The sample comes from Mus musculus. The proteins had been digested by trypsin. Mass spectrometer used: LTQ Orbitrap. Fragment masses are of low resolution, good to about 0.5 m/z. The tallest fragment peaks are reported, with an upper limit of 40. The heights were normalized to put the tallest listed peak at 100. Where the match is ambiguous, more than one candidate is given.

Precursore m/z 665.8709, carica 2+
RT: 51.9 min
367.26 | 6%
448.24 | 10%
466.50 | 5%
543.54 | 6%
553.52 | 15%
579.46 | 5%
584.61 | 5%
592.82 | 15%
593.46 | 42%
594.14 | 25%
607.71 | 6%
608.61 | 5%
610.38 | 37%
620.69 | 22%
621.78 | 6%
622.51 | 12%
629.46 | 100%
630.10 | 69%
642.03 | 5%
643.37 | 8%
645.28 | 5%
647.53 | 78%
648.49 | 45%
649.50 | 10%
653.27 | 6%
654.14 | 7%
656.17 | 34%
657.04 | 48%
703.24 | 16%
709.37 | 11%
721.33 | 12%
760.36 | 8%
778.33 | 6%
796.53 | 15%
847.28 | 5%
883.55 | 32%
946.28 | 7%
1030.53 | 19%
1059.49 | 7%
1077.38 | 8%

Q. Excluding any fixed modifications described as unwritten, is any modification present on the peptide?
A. Yes - a heavy SILAC label on K14.

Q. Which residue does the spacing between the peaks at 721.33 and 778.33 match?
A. For a gap of 57.00, the match is glycine (G), with residue mass 57.02.

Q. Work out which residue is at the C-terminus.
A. That is lysine (K).

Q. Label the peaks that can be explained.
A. {"367.26": "y3", "448.24": "b5", "466.50": "y4", "553.52": "y5", "610.38": "y6", "622.51": "b7", "657.04": "p-18^2", "703.24": "b8-18", "709.37": "y7", "721.33": "b8", "760.36": "b9-18", "778.33": "b9", "796.53": "y8", "847.28": "b10-18", "883.55": "y9", "1030.53": "y10", "1059.49": "b12-18", "1077.38": "b12"}

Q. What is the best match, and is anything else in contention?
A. ASAAFSSVGSVITK(+6.02) (99%)